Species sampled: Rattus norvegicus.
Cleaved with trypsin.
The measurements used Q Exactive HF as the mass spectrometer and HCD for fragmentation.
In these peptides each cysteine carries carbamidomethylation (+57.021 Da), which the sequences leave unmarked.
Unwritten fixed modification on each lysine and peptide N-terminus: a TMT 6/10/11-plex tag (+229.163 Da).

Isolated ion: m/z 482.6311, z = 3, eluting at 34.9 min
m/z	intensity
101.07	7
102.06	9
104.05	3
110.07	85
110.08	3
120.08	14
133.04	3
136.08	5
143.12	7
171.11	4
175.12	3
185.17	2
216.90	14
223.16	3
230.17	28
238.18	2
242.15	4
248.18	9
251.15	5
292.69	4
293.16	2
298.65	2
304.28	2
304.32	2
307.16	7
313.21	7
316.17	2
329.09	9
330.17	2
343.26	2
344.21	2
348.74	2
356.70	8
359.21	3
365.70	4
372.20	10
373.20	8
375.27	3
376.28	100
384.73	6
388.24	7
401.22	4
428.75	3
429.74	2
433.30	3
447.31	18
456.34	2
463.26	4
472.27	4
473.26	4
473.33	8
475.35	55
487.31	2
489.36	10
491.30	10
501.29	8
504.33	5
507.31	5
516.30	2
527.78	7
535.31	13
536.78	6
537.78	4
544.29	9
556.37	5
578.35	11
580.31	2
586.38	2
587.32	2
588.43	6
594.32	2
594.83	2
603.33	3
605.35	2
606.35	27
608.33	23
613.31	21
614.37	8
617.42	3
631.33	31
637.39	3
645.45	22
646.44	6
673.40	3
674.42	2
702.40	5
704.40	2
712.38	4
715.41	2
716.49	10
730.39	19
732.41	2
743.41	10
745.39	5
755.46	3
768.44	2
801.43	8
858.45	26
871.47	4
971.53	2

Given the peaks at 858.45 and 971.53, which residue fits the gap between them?
Difference 113.08, in line with leucine or isoleucine (L/I) (residue mass 113.08).

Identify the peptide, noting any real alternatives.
{"ENASVAGLVK": "firm"}

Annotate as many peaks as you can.
102.06 immonium E, 230.17 intact tag, 238.18 y2^2, 242.15 internal AGL, 359.21 b1, 376.28 y1, 473.26 b2, 475.35 y2, 516.30 a3, 544.29 b3, 588.43 y3, 603.33 a4, 613.31 b4-H2O, 631.33 b4, 645.45 y4, 702.40 a5, 712.38 b5-H2O, 716.49 y5, 730.39 b5, 801.43 b6, 858.45 b7, 971.53 b8